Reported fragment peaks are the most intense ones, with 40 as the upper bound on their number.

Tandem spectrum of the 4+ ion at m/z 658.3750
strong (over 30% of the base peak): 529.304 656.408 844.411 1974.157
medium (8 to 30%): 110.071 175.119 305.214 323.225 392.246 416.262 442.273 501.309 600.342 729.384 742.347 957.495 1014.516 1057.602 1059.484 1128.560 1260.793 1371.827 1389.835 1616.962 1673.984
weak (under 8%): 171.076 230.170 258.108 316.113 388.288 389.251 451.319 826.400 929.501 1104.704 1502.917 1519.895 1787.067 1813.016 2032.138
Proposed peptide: [TMTpro]-SHAEDLGNLEGVK[TMTpro]P[Oxidation]AVLTR 0.35 / none of these 0.65
Ion assignments: b(5) at 844.411 | b(2) at 529.304 | b(4) at 729.384 | b(3) at 600.342 | a(2) at 501.309 | y(13) at 1673.984 | b(8) at 1128.560 | b(7) at 1014.516 | y(9) at 1260.793 | b(1) at 392.246 | y(1) at 175.119 | y(10) at 1389.835 | imm(H) at 110.071 | b(6) at 957.495 | y(10)-H2O at 1371.827 | whole tag at 305.214 | y(12) at 1616.962 | y(11) at 1502.917 | b(5)-H2O at 826.400 | y(7) at 1104.704 | y(3) at 389.251 | internal AED at 316.113 | a(6) at 929.501 | y(14) at 1787.067

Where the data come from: The specimen is from Mus musculus. Conditions of this sample: strain: C57BL/6J; genotype: wild type; mixed in run: ages 6, 15, 24 and 30 months. The peptides come from proteins digested with trypsin. MS used: Orbitrap Fusion Lumos.